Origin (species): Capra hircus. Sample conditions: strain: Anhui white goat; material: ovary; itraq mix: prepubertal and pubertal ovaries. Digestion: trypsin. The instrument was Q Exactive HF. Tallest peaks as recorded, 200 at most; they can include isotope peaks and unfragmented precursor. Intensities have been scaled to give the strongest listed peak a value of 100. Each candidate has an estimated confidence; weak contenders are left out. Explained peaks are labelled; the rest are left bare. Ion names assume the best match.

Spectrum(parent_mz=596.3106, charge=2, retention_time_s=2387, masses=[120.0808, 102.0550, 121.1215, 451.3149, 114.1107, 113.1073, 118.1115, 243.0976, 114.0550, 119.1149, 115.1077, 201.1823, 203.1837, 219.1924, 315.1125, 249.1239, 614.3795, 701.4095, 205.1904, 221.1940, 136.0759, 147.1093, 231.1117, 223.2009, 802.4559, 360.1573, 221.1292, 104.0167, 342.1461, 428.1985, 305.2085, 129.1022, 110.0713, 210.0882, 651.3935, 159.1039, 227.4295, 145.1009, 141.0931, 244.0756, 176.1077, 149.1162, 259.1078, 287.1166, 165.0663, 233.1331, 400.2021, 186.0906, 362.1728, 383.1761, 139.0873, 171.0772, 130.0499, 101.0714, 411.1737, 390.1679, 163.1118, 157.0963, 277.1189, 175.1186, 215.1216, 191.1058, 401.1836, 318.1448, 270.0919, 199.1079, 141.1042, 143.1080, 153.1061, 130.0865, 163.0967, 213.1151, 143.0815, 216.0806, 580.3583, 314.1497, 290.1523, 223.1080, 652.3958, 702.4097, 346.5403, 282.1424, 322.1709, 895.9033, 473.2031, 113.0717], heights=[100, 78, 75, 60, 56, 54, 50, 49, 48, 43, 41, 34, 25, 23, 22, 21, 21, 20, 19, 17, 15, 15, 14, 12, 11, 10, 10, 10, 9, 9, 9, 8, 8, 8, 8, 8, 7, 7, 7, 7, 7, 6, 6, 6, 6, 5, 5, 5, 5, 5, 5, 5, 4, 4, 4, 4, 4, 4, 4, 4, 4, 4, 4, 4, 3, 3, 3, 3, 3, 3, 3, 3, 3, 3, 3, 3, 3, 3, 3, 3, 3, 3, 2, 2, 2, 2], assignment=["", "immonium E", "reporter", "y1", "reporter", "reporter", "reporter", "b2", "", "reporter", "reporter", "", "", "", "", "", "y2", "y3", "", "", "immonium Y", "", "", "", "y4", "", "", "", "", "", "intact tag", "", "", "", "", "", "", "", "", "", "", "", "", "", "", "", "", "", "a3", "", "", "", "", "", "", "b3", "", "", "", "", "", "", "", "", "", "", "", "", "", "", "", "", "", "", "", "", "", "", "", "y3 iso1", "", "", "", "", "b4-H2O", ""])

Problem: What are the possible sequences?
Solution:
  (ac)-AEFTSYK(itraq8): 98%

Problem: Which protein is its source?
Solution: Leucine zipper protein 1 (LUZP1, A0A452GA43), residues 2 to 8; the same sequence is also encoded elsewhere (other genes: 1).

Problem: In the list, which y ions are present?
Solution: y1, y2, y3 and y4.

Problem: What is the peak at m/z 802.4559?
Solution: mz=802.4559; ion=y4; description=the last 4 residues (TSYK), charge 1+

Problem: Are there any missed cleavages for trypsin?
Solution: No, none.